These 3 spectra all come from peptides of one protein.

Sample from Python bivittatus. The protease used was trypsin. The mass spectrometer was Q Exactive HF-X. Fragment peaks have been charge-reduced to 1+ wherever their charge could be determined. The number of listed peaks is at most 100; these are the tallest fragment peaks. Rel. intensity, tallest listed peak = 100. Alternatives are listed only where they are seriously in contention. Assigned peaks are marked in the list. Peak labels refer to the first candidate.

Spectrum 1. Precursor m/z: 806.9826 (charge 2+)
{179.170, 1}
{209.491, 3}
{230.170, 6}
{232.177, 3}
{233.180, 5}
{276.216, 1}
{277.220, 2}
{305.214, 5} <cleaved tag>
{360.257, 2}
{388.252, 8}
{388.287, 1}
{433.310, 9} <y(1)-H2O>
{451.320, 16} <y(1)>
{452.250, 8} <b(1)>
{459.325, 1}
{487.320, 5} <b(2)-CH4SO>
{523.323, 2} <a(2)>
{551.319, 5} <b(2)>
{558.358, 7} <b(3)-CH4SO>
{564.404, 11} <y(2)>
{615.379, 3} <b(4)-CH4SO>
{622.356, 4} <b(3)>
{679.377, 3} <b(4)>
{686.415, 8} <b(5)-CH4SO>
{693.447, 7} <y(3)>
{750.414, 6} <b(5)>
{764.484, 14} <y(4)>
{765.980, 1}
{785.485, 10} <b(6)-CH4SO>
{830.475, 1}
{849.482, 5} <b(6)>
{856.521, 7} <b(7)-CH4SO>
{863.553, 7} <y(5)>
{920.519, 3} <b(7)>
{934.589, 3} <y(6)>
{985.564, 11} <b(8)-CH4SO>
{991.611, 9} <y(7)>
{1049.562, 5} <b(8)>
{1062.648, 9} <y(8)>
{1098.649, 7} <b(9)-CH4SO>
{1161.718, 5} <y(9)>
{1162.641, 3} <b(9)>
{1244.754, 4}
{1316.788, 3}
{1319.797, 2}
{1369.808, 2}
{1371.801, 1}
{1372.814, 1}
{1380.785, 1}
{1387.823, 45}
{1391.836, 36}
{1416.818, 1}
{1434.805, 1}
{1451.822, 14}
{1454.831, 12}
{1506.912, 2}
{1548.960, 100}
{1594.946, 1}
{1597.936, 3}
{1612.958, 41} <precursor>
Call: [TMTpro]-M[Oxidation]VAGAVAELK[TMTpro]
Estimated confidence: secure
Also possible: none close

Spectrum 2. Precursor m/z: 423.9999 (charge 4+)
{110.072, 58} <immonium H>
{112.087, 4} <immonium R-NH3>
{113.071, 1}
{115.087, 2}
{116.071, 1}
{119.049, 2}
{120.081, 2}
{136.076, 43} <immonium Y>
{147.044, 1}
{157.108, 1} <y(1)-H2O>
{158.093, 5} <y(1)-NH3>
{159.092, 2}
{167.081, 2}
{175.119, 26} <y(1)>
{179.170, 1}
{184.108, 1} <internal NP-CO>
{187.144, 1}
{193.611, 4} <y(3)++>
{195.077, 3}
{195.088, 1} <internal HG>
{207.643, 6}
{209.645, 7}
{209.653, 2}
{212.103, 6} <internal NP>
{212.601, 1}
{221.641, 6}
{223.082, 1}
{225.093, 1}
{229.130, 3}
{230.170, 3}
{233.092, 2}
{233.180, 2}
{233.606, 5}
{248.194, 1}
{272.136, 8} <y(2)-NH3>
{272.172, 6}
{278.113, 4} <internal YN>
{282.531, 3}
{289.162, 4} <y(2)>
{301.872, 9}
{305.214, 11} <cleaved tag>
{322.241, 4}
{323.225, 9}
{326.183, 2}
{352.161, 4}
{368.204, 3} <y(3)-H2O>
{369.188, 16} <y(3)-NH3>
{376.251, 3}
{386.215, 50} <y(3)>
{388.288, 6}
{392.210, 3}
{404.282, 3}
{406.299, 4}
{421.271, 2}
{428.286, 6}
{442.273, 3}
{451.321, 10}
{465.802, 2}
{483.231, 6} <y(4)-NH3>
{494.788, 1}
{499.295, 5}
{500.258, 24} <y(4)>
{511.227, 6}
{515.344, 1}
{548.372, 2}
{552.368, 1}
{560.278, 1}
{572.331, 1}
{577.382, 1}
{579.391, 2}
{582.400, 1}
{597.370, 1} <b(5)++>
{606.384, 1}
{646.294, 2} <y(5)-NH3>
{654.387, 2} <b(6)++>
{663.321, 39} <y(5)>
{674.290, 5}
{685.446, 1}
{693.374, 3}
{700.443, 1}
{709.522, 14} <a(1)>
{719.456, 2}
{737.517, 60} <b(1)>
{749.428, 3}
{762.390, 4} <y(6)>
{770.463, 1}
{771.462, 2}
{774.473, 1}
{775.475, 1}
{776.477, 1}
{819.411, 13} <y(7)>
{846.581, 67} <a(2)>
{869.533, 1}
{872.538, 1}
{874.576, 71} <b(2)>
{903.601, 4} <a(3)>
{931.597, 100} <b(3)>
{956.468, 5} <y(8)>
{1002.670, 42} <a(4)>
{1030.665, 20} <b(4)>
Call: [TMTpro]-K[TMTpro]HGVYNPNR
Estimated confidence: secure
Also possible: none close

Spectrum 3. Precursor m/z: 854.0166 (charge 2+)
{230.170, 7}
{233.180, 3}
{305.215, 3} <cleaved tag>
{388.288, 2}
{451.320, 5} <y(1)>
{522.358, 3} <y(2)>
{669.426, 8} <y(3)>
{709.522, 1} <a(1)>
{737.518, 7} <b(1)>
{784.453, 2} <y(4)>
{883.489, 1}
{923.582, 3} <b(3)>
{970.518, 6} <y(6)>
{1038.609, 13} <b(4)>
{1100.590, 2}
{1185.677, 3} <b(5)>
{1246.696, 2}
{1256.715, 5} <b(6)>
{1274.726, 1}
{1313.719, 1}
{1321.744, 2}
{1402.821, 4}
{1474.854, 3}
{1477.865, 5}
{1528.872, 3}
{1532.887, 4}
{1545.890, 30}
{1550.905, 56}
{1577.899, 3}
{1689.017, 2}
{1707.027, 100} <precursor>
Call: [TMTpro]-K[TMTpro]GEDFAK[TMTpro]
Estimated confidence: secure
Also possible: none close

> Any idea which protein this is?
Malate dehydrogenase (MDH2, A0A9F2WB68).

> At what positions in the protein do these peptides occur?
KHGVYNPNR (157-165), MVAGAVAELK (315-324), KGEDFAK (329-335).

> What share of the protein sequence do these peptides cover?
8% coverage, from 26 of 338 residues.